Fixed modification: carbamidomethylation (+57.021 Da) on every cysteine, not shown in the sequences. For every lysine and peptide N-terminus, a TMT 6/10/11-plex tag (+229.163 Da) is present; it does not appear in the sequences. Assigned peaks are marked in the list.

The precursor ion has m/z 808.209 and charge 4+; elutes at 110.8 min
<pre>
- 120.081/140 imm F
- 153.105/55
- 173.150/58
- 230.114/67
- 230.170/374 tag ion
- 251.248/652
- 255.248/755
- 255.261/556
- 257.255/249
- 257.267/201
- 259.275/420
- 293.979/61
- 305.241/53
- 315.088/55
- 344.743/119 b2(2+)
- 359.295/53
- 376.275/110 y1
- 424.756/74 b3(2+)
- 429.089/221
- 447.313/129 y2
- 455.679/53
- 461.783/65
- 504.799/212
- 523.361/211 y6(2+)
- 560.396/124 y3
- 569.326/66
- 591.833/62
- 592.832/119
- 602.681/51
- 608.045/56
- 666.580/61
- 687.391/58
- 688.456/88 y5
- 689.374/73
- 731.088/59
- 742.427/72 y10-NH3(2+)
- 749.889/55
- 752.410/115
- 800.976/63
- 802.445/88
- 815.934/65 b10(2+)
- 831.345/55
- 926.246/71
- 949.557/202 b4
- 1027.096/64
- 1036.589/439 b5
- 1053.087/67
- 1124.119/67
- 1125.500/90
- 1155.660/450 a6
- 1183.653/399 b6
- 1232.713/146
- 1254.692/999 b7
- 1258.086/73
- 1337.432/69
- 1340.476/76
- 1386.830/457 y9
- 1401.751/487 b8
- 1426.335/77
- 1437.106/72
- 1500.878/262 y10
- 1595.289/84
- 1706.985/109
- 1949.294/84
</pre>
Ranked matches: {"KTCTSFAFTQVNPEDKGALAK": 0.99}
PTMs: only the fixed ones
Formula: C133[13C]16H241N31[15N]4O41S
Calculated mass: 3228.7988 Da
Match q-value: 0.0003
Species: Cyprinodon variegatus
Precursor neutral mass: 3228.807 Da

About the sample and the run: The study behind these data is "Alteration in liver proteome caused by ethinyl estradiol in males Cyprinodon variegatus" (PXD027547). Sample from Cyprinodon variegatus. Conditions of this sample: run type: fraction series; material: liver; sex: male; TMT mix: 5 ethinyl estradiol 100 ng/L pools and 5 solvent control (DMSO) pools; time: 7 days exposure. The digesting enzyme was trypsin. What were the spectra measured on? LTQ Orbitrap Elite.